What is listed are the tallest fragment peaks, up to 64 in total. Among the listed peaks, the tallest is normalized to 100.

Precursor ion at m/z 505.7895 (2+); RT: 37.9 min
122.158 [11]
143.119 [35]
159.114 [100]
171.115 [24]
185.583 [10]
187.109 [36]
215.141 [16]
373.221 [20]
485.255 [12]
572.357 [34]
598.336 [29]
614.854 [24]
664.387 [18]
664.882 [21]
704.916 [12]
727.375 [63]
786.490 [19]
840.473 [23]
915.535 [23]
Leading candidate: GLIELFYR - confident
Calculated monoisotopic mass: 1009.5597 Da; Precursor mass error: +4.7 ppm; Intensity explained: 35%; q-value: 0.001; Protein: histidine kinase (C3Y92_07685, A0A4P6HJS1); Protein positions: 139-146; Measured neutral mass: 1009.564 Da
Matched peaks:
- 727.375: y5
- 143.119: a2
- 598.336: y4
- 171.115: b2
- 840.473: y6
- 485.255: y3

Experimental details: Sample conditions: material: cells; genotype: wild type; treatment: electron donor: ethanol; dose: 20 mM; medium: sulfate basal medium with cobalt and vitamin B12; time: mid-exponential phase. Digestion of the proteins employed trypsin. Recorded with HCD fragmentation (instrument: Orbitrap Exploris 480).